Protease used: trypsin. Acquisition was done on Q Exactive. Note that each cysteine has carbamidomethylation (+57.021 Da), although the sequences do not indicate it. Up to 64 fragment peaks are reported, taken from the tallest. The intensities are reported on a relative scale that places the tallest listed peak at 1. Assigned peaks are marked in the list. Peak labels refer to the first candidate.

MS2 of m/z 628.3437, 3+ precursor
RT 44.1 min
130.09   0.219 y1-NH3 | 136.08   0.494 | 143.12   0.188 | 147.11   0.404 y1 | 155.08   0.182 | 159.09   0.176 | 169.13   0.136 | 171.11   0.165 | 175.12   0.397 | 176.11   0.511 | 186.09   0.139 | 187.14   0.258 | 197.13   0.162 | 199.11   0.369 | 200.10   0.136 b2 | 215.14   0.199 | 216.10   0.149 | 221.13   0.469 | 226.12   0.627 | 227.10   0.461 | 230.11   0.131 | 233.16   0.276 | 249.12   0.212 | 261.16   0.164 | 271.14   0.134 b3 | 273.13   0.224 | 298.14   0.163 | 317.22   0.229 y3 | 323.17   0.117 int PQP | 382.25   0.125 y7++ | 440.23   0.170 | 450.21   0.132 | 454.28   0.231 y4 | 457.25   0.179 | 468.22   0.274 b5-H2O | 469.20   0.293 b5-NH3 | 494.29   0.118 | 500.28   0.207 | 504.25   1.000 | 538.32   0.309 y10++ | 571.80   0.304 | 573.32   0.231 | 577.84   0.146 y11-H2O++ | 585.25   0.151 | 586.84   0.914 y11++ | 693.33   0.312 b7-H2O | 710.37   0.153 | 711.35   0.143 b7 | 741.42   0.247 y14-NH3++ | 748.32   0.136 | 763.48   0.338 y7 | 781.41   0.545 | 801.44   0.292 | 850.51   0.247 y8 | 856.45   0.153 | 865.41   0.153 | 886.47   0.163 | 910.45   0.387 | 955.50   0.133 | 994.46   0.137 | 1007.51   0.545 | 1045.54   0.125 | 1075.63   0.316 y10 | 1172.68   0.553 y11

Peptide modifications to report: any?
No modification to report.

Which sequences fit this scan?
1) QAANTPQPPQSPVLHGLK - very high, 99%

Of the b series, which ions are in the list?
b2, b3 and b7.

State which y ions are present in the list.
y1, y3, y4, y7, y8, y10 and y11.

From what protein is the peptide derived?
Carbamoyl-phosphate synthase small subunit N-terminal domain-containing protein (PANT1444_LOCUS1871, A0A7S0H7A4), residues 17 to 34.

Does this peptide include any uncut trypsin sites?
It has none.